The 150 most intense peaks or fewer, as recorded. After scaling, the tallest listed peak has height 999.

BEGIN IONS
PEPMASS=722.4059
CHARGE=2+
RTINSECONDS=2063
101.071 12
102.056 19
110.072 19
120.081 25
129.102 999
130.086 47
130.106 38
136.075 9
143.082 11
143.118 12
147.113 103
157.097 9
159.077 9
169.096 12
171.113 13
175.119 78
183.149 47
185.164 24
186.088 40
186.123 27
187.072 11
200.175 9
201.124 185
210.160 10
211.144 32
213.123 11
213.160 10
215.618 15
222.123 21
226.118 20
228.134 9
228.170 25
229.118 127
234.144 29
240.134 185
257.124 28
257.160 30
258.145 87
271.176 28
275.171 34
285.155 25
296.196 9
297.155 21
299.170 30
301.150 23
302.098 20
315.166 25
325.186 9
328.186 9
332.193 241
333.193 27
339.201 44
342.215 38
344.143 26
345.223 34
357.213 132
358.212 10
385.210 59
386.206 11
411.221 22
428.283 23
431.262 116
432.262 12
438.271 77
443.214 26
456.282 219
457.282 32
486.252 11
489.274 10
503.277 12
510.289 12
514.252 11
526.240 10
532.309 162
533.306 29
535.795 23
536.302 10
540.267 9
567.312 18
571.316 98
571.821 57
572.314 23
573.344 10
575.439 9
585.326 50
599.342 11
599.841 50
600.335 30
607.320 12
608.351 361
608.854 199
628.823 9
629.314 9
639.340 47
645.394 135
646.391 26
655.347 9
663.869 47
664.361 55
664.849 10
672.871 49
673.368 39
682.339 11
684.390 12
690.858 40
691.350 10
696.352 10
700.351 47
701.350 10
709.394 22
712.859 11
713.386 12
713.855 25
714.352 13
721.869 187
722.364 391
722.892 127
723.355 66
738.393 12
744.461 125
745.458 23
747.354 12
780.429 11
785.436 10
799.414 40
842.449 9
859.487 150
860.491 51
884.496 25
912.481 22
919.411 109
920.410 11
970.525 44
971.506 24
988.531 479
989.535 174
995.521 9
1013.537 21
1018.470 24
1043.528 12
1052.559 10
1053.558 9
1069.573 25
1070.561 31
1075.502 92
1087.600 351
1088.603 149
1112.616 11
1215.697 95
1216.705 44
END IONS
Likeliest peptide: VEKVEDVLTVGQK, 0.99
Mods: none; Molecular formula: C63H110N16O22; Explained intensity: 68%; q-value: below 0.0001; Taxon: Frankia alni
Marked peaks:
- y1-H2O, 129.10
- y9, 988.53
- y11^2, 608.35
- y10, 1087.60
- y3, 332.19
- b4, 456.28
- y11^2 13C, 608.85
- a2, 201.12
- y9 13C, 989.54
- y5, 532.31
- y8, 859.49
- y10 13C, 1088.60
- y6, 645.39
- b3, 357.21
- b2, 229.12
- y7, 744.46
- y4, 431.26
- y1, 147.11
- y11, 1215.70
- y2-NH3, 258.15
- b4-H2O, 438.27
- y12-NH3^2, 664.36
- y8 13C, 860.49
- y11-NH3^2, 599.84
- b5, 585.33
- y12^2, 672.87
- y1-NH3, 130.09
- b6, 700.35
- y12-H2O^2, 663.87
- b3-H2O, 339.20
- y11 13C, 1216.71
- y9-H2O, 970.53
- internal GQ, 186.09
- b7, 799.41
- y12^2 13C, 673.37
- y1-H2O 13C, 130.11
- y2, 275.17
- b4 13C, 457.28
- y2-H2O, 257.16
- y3 13C, 333.19
- internal VEDV, 443.21
- internal VED, 344.14
- y3-NH3, 315.17
- internal VGQ, 285.16
- internal KV, 228.17
- y9-NH3, 971.51
- internal VL-CO, 185.16
- a4, 428.28
- y7 13C, 745.46
- y10-NH3^2, 535.80
- imm E, 102.06
- b5-H2O, 567.31
- y4 13C, 432.26
- imm Q, 101.07
- y11-H2O^2, 599.34
- b10, 1112.62
- internal TVGQ, 386.21
- y9-NH3^2, 486.25
- b6-H2O, 682.34
- b6 13C, 701.35
- internal VL, 213.16
- y10-NH3^2 13C, 536.30
- internal KV-CO, 200.18
- internal DVL, 328.19
- internal VG, 157.10

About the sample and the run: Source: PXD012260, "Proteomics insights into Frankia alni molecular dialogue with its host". Organism(s): Frankia alni ACN14a. Sample details: strain: ACN14a. Proteins were subjected to digestion with trypsin. These spectra were measured on Q Exactive.